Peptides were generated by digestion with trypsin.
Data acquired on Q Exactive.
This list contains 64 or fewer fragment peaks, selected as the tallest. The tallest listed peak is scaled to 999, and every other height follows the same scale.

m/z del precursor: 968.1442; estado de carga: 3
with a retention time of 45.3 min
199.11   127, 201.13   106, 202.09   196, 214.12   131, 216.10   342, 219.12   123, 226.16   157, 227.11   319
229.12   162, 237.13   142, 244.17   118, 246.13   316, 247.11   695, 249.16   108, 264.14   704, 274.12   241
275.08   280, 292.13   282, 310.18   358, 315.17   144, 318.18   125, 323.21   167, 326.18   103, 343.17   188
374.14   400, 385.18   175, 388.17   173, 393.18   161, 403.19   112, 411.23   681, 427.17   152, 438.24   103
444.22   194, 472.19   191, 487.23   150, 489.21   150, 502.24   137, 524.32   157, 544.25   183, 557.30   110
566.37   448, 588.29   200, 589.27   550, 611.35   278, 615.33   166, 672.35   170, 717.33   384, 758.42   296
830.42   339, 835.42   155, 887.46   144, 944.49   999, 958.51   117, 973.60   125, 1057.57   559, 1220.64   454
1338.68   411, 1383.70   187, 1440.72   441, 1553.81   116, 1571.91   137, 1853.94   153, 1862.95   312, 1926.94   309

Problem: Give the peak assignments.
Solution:
199.11,int(PE-CO)
201.13,int(SI)
214.12,int(NV)
216.10,int(TN)
226.16,int(KP)
227.11,int(PE)
229.12,int(VE)
264.14,a(2)
274.12,b(2)-H2O
292.13,b(2)
310.18,y(2)
315.17,int(TNV)
343.17,int(NVE)
374.14,int(PEM(+15.99))
393.18,b(3)
411.23,y(3)
444.22,int(TNVE)
487.23,int(PEM(+15.99)I)
489.21,b(4)-H2O
502.24,int(KPEM(+15.99))
524.32,y(4)
544.25,int(PEM(+15.99)IG)
588.29,b(5)-H2O
589.27,b(5)-NH3
611.35,y(5)
717.33,b(6)-H2O
758.42,y(6)
830.42,b(7)-H2O
887.46,y(7)
944.49,y(8)
958.51,b(8)-H2O
1057.57,y(9)
1220.64,y(10)
1383.70,y(11)
1440.72,y(12)
1553.81,y(13)
1862.95,y(16)-CH4SO
1926.94,y(16)

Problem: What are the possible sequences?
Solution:
  QYTNVEIKPEM(+15.99)IGYYLGEFSITYK, very high, 99%

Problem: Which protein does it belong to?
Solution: 40S ribosomal protein S19 (PF3D7_1317800, C0H5C2), residues 101 to 124.

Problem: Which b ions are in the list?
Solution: b2 and b3.